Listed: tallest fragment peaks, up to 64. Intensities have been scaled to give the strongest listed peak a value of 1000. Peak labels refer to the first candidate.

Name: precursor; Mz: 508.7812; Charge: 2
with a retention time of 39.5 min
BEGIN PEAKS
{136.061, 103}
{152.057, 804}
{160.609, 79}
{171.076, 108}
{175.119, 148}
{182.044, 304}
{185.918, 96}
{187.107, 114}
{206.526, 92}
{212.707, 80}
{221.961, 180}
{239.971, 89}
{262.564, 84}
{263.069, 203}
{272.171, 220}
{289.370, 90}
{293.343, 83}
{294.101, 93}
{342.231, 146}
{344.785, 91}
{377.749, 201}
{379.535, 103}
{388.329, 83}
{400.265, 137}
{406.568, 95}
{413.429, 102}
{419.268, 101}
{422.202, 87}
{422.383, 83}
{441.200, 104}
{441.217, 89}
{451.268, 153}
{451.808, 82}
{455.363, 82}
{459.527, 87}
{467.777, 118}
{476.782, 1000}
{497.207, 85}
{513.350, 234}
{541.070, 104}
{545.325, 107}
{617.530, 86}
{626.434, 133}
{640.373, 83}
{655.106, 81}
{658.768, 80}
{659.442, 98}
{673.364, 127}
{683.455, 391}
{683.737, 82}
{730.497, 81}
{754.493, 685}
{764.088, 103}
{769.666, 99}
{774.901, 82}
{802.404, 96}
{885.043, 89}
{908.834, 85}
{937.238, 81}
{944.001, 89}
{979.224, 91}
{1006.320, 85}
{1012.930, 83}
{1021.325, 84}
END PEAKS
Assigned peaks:
175.119,y(1)
272.171,y(2)
400.265,y(3)
513.350,y(4)
626.434,y(5)
683.455,y(6)
342.231,y(6)++
754.493,y(7)
377.749,y(7)++
451.268,y(8)++
263.069,b(2)
419.268,y(8)-CH4SO++
476.782,precursor-CH4SO++
Match: DM(ox)AGLLKPR
Probability: 99%
Molecular formula: C43H77N13O13S | Calculated monoisotopic mass: 1015.5485 Da | Share of listed intensity explained: 40% | Bond coverage: 8 of 8 | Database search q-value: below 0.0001 | Protein: Uncharacterized protein (CHLRE_06g258700v5, A0A2K3DMK8) | Position in protein: 473-481 | Organism: Chlamydomonas reinhardtii | Residues the ladder does not order: none

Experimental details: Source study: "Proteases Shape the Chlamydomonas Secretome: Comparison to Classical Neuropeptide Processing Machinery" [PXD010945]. Taxonomy: Chlamydomonas reinhardtii. Soluble secretome of mating Chlamydomonas reinhardtii gametes (plus and minus mixed) was analysed to find proteases and cleaved extracellular matrix proteins such as pherophorins. Proteins were fractionated by SDS-PAGE gel slices and identified by LC-MS/MS. Runs are replicate secretome preparations without a comparison between conditions. Protease: trypsin. Measurements were performed with Orbitrap Fusion as the instrument.